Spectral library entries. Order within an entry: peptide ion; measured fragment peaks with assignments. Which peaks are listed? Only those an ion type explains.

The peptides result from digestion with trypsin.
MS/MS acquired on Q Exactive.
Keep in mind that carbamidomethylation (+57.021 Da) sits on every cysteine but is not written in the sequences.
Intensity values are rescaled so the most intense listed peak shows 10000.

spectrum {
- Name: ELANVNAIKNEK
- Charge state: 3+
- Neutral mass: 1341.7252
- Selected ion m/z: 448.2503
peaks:
[102.054,3529] [a1]
[129.102,10000] [y1-H2O]
[130.087,3029] [y1-NH3]
[147.113,3638] [y1]
[215.139,6003] [a2]
[225.124,517] [b2-H2O]
[258.145,1310] [y2-H2O]
[276.155,760] [y2]
[299.172,1215] [LAN internal]
[372.187,691] [y3-H2O]
[373.170,497] [y3-NH3]
[390.199,4345] [y3]
[408.732,901] [y7++]
[411.186,575] [b4-NH3]
[500.284,726] [y4-H2O]
[506.774,501] [y9-NH3++]
[518.297,4372] [y4]
[631.379,1320] [y5]
[702.414,2890] [y6]
[799.428,1482] [y7-NH3]
[816.459,4350] [y7]
[915.523,752] [y8]
}
Conf.: 99%